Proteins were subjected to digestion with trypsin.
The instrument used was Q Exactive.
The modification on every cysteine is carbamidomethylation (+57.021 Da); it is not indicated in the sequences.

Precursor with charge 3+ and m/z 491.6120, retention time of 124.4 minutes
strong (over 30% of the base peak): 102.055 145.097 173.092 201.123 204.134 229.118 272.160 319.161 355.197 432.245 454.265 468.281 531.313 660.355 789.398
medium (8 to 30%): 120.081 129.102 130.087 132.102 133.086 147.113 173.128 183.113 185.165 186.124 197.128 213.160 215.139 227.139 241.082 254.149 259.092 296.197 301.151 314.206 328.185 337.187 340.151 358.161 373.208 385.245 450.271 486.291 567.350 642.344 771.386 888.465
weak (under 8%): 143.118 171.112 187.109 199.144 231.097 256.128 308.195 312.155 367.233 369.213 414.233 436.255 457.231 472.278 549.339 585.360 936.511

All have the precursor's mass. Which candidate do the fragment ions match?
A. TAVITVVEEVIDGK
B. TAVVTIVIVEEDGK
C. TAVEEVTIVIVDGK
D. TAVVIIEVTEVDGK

A = TAVITVVEEVIDGK. Per candidate, the matched b and y ions number 13 for A, 9 for B, 6 for C and 5 for D.

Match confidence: very high
Fragment matches:
102.055 → Imm-E
129.102 → y1-H2O
130.087 → y1-NH3
143.118 → int. AV-CO
145.097 → a2
147.113 → y1
171.112 → int. AV
173.092 → b2
173.128 → int. TV-CO
183.113 → int. TV-H2O
185.165 → int. VI-CO
186.124 → y2-H2O
187.109 → y2-NH3
197.128 → int. IT-H2O
199.144 → int. VV
201.123 → int. TV
204.134 → y2
213.160 → int. VI
215.139 → int. IT
229.118 → int. VE
231.097 → int. EE-CO
241.082 → int. EE-H2O
254.149 → b3-H2O
259.092 → int. EE
272.160 → b3
296.197 → int. VIT-H2O
301.151 → y3-H2O
314.206 → int. VIT
319.161 → y3
328.185 → int. VVE
340.151 → int. VEE-H2O
358.161 → int. VEE
367.233 → b4-H2O
385.245 → b4
414.233 → y4-H2O
432.245 → y4
457.231 → int. VVEE
468.281 → b5-H2O
486.291 → b5
531.313 → y5
567.350 → b6-H2O
585.360 → b6
642.344 → y6-H2O
660.355 → y6
771.386 → y7-H2O
789.398 → y7
888.465 → y8